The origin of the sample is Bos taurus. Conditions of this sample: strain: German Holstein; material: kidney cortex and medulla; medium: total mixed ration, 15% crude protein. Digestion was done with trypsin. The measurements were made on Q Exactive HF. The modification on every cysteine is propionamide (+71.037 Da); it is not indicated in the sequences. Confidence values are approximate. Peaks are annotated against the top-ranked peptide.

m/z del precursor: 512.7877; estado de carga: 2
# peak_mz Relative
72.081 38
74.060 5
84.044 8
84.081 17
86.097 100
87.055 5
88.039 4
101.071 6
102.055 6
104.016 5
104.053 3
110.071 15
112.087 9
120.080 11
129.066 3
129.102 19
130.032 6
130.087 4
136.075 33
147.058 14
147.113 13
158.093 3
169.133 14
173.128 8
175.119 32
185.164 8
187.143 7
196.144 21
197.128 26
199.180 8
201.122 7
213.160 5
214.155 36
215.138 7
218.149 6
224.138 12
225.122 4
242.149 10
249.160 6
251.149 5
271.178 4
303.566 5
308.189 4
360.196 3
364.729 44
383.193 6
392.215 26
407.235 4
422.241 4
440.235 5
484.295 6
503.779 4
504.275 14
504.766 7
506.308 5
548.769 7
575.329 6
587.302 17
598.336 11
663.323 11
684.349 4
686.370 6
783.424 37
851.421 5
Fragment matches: [(175.119, "y(1) +R"), (440.235, "y(3) +QH"), (587.302, "y(4) +F"), (686.370, "y(5) +V"), (783.424, "y(6) +P"), (392.215, "y(6)++"), (242.149, "b(2) +QL"), (158.093, "y(1)-NH3"), (224.138, "b(2)-H2O"), (225.122, "b(2)-NH3"), (101.071, "a(1)"), (214.155, "a(2)"), (503.779, "prec-H2O++"), (504.275, "prec-NH3++"), (169.133, "int PV-CO"), (197.128, "int PV"), (72.081, "immonium V"), (84.044, "immonium Q-NH3"), (86.097, "immonium L/I"), (110.071, "immonium H"), (112.087, "immonium R-NH3"), (120.080, "immonium F")]
Proposed peptide: QLPVFQHR, probability 0.99
Elemental formula: C47H73N15O11
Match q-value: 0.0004
Source protein: Deaminated glutathione amidase (NIT1, Q32LH4)
Location: 308-315
Organism: Bos taurus